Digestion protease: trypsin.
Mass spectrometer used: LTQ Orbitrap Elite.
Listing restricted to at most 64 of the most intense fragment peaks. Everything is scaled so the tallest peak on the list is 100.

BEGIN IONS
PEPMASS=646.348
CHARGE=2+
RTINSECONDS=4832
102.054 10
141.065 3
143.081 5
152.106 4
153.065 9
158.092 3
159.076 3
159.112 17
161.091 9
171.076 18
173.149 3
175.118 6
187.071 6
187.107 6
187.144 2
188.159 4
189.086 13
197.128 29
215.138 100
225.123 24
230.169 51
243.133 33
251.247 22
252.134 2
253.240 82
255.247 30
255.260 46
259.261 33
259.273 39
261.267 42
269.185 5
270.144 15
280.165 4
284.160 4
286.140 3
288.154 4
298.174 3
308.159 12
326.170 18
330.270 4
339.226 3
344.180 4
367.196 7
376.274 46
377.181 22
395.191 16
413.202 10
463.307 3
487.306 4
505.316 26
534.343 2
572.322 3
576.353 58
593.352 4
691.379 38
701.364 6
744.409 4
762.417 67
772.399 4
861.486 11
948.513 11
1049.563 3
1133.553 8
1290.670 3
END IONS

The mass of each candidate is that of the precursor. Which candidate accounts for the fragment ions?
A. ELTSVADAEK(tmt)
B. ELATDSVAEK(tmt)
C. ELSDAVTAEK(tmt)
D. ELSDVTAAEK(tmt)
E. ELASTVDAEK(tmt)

A = ELTSVADAEK(tmt). Matched b and y fragment ions: 10 for A, 5 for B, 5 for C, 5 for D and 6 for E.

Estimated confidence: high
Fragment ions:
- a1, 102.054
- internal-AD-CO, 159.076
- internal-SV-CO, 159.112
- internal-TS-CO, 161.091
- internal-TS-H2O, 171.076
- internal-AD, 187.071
- internal-SV, 187.107
- internal-TS, 189.086
- a2, 215.138
- b2-H2O, 225.123
- cleaved tag, 230.169
- b2, 243.133
- internal-TSV-H2O, 270.144
- internal-VAD, 286.140
- internal-TSV, 288.154
- b3-H2O, 326.170
- b3, 344.180
- y1, 376.274
- b4-H2O, 413.202
- y2-H2O, 487.306
- y2, 505.316
- y3, 576.353
- y4, 691.379
- y5-H2O, 744.409
- y5, 762.417
- y6, 861.486
- y7, 948.513
- y8, 1049.563